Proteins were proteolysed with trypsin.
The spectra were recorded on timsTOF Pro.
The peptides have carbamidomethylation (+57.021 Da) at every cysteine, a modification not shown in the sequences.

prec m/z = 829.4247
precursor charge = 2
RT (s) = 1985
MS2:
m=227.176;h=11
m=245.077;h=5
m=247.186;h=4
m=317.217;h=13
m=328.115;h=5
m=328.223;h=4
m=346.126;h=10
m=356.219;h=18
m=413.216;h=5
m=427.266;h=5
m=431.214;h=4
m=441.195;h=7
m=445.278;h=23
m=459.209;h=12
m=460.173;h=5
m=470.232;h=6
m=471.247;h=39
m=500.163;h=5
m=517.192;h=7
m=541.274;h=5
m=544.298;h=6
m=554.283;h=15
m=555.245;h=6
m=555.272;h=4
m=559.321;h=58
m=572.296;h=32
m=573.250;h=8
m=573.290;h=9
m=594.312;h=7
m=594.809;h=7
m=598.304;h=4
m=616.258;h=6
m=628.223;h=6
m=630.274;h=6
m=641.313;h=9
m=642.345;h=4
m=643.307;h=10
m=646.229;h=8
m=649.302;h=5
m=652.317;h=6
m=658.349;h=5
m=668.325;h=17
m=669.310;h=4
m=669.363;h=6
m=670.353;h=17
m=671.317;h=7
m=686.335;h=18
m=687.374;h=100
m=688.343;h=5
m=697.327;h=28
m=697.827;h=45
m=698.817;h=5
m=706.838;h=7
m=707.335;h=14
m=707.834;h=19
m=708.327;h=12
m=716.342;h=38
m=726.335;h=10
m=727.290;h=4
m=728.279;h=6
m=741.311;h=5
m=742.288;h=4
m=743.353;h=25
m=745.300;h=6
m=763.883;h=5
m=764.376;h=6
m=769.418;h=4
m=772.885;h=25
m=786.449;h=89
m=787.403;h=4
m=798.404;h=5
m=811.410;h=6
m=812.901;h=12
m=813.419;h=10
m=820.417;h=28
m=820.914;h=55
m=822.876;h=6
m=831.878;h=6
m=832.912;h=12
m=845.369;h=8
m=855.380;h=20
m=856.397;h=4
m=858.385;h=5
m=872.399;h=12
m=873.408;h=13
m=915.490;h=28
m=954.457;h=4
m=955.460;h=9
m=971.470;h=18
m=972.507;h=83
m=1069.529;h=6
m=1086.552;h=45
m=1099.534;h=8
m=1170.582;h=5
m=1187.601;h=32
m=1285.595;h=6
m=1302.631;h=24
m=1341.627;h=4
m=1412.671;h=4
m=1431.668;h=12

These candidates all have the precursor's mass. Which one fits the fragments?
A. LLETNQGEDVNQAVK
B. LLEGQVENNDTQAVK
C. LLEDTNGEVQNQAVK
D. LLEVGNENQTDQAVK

Answer: C
Matches (b and y ions) = 12 for A, 11 for B, 25 for C and 10 for D.

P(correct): 99%
Explained peaks:
687.374: y6
786.449: y7
972.507: y9
559.321: y5
820.914: prec-NH3++
1086.552: y10
471.247: b4
716.342: y13++
572.296: b5
1187.601: y11
820.417: prec-H2O++
915.490: y8
743.353: b7
772.885: y14++
1302.631: y12
445.278: y4
855.380: b8-NH3
707.834: y13-NH3++
971.470: b9
356.219: b3
686.335: b6
668.325: b6-H2O
670.353: y6-NH3
554.283: b5-H2O
707.335: y13-H2O++
873.408: b8 M+1
317.217: y3
459.209: int(LEDT)
872.399: b8
1431.668: y13
227.176: b2
346.126: int(EDT)
643.307: y12-NH3++
726.335: b7-NH3
1099.534: b10
594.809: y11++ M+1
594.312: y11++
544.298: a5
764.376: y14-NH3++
1069.529: y10-NH3
1285.595: y12-NH3
763.883: y14-H2O++
413.216: int(NQAV)
427.266: y4-H2O
328.115: int(EDT-H2O)
1170.582: y11-NH3
245.077: int(ED)
1341.627: b12
669.310: b6-NH3
1412.671: b13
769.418: y7-NH3
954.457: b9-NH3
328.223: a3